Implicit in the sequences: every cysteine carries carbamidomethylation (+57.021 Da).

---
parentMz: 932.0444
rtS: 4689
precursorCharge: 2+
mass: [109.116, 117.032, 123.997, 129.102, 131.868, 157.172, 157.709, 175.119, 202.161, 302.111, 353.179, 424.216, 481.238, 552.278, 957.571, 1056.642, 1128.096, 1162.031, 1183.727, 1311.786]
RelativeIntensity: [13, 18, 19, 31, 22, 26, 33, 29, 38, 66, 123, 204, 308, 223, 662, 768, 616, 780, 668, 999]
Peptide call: [Gln->pyro-Glu]-QAAVAGAVGVVAAGGITALRK
Certainty: 90%
Could also be: n/a
PTMs: cyclisation to pyroglutamate on the N-terminus; Monoisotopic mass: 1862.0738 Da; Error: +0.3 ppm; Explained intensity: 59%; Bonds covered: 6 of 20; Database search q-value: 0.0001; Protein match: Mitochondrial inner membrane translocase (CHLRE_10g434250v5, A0A2K3DA29); Protein positions: 216-236; Organism: Chlamydomonas reinhardtii; Stretches of unproven order: Q1-V4, V8-V10, A12-K21
Peaks accounted for:
- 1311.786: y14
- 1056.642: y11
- 957.571: y10
- 481.238: b6
- 552.278: b7
- 424.216: b5
- 353.179: b4
- 129.102: y1-H2O

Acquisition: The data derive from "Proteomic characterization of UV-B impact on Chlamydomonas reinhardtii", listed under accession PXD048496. Sample origin: Chlamydomonas reinhardtii. Experimental condition: material: cells, membrane-enriched pellet; treatment: control (UV-B blocked); time: 16 h; medium: High Salt Medium. Proteolysis was carried out with trypsin. Instrument = Q Exactive HF.